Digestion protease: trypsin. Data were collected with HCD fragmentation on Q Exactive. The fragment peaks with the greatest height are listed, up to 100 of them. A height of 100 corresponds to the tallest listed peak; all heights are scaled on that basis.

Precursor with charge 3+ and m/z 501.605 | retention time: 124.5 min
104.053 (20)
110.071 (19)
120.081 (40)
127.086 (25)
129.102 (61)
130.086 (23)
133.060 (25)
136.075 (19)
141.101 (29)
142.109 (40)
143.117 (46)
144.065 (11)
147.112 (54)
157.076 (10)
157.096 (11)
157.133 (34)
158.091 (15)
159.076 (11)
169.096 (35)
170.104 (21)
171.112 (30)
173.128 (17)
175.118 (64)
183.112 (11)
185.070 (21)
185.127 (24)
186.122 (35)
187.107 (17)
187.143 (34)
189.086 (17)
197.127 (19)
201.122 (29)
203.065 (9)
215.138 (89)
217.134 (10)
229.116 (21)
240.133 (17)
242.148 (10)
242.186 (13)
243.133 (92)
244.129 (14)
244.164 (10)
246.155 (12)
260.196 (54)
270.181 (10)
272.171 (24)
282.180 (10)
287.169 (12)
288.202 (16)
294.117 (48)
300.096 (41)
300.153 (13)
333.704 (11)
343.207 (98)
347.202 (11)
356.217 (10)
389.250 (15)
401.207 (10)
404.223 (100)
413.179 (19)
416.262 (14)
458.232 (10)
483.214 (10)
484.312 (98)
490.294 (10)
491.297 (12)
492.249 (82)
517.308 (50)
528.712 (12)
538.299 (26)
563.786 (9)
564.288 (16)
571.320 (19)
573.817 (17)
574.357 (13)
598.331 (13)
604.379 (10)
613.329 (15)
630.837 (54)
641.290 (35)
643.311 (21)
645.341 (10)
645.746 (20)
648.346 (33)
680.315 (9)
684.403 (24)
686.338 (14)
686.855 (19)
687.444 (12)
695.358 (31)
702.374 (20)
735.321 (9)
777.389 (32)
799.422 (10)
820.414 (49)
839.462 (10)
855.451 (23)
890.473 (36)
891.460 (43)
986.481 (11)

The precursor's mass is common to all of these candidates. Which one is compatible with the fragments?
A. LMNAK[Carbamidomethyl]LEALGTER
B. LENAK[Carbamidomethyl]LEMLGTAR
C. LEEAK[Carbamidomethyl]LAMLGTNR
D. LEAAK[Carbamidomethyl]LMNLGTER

B
Tally of matched b and y ions: 2 for A, 15 for B, 4 for C and 5 for D.

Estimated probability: 90%
Marked peaks: Imm-M 104.05, y(1)-NH3 158.09, y(1) 175.12, a(2) 215.14, b(2) 243.13, y(2) 246.16, y(3) 347.20, y(4) 404.22, y(5) 517.31, y(9)^2 538.30, y(10)^2 573.82, b(5) 613.33, y(11)^2 630.84, y(6) 648.35, y(12)^2 695.36, y(7) 777.39, b(7) 855.45, y(8) 890.47